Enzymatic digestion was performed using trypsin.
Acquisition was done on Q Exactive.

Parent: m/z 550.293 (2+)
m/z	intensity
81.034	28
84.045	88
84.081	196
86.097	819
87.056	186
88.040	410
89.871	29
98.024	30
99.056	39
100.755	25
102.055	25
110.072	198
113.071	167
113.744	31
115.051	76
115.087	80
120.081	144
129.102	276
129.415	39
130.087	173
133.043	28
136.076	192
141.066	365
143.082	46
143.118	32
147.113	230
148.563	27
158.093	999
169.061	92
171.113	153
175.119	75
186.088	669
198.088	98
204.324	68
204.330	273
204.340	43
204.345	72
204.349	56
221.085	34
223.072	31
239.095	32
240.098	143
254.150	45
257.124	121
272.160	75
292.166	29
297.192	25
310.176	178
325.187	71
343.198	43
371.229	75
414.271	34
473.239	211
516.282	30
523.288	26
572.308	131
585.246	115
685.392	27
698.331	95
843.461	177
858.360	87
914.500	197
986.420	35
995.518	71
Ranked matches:
1. NAAGTIVYYK	99%
PTMs: none; Molecular formula: C51H78N12O15; Monoisotopic mass: 1098.5710 Da; Backbone bonds with an ion: 7 of 9; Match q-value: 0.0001; Order not shown by the fragments: N1-A2, G4-T5
Ions assigned: 84.081 -> Imm-K-NH3 | 86.097 -> Imm-L/I | 87.056 -> a(1)+ | 115.087 -> AA-CO internal | 129.102 -> y(1)-H2O+ | 130.087 -> y(1)-NH3+ | 136.076 -> Imm-Y | 143.082 -> AA internal | 147.113 -> y(1)+ | 158.093 -> a(2)+ | 169.061 -> b(2)-NH3+ | 186.088 -> b(2)+ | 240.098 -> b(3)-NH3+ | 254.150 -> GTI-H2O internal | 257.124 -> b(3)+ | 272.160 -> GTI internal | 292.166 -> y(2)-H2O+ | 310.176 -> y(2)+ | 343.198 -> y(5)++ | 371.229 -> GTIV internal | 473.239 -> y(3)+ | 572.308 -> y(4)+ | 685.392 -> y(5)+ | 843.461 -> y(7)+ | 914.500 -> y(8)+